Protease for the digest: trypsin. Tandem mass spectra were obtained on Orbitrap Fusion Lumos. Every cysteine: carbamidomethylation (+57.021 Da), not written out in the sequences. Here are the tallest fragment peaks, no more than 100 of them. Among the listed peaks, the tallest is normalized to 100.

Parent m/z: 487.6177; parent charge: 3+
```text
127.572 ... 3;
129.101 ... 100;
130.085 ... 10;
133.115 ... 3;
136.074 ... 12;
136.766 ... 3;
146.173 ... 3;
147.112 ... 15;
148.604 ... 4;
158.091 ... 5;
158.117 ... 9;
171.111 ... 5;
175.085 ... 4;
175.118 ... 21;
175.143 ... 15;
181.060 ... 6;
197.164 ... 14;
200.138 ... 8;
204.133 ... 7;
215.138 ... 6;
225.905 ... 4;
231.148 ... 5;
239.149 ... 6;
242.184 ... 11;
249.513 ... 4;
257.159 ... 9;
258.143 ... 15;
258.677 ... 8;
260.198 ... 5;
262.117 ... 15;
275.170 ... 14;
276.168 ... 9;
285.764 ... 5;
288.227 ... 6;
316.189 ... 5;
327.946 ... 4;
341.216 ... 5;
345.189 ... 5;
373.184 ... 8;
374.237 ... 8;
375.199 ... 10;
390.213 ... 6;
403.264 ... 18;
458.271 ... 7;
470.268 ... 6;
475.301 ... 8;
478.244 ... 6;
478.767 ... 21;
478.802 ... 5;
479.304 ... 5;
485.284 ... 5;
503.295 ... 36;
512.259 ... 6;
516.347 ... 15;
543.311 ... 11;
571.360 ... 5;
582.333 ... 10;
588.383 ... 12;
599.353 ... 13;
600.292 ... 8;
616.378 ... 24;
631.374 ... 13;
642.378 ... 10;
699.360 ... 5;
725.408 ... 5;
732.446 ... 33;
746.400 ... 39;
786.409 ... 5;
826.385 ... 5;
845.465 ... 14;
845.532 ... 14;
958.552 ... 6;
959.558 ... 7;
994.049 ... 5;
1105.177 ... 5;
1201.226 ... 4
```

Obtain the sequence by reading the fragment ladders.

With m/z 487.6177 and charge 3+, the precursor has a neutral mass of 1459.831 Da.

y ladder (C-terminus first), start = water + proton (19.018):
y1 147.112: +128.094 = K
y2 275.170: +128.058 = Q
y3 403.264: +128.094 = K
y4 516.347: +113.083 = L/I
y5 631.374: +115.027 = D
y6 746.400: +115.026 = D
y7 845.465: +99.065 = V
y8 958.552: +113.087 = L/I
Remaining mass between the last y ion and MH+: 502.29 = a stretch of undetermined residues

b ions in order from the N-terminus, measured from a proton (1.007):
b2 276.168: +275.161 = a gap that may be F + K (this step gives no order)
b3 390.213: +114.045 = N
b4 503.295: +113.082 = L/I
b5 616.378: +113.083 = L/I

These steps get as far as <gap 275.161>NLLVDDLKQK, leaving the gaps open. Each L may be isoleucine.

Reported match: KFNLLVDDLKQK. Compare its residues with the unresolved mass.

KF weighs 275.163, for the gap of 275.161.
Calculated mass 1459.840 Da; observed 1459.831 Da.

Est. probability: 99%
Annotated peaks: 147.112: y1 +K | 275.170: y2 +Q | 403.264: y3 +K | 516.347: y4 +L | 258.677: y4++ | 631.374: y5 +D | 316.189: y5++ | 746.400: y6 +D | 845.465: y7 +V | 958.552: y8 +L | 276.168: b2 +KF | 390.213: b3 +N | 503.295: b4 +L | 616.378: b5 +L | 129.101: y1-H2O | 130.085: y1-NH3 | 257.159: y2-H2O | 258.143: y2-NH3 | 373.184: b3-NH3 | 485.284: b4-H2O | 599.353: b5-NH3 | 475.301: a4 | 588.383: a5 | 341.216: int(NLL) | 375.199: int(FNL) | 959.558: y8 isotope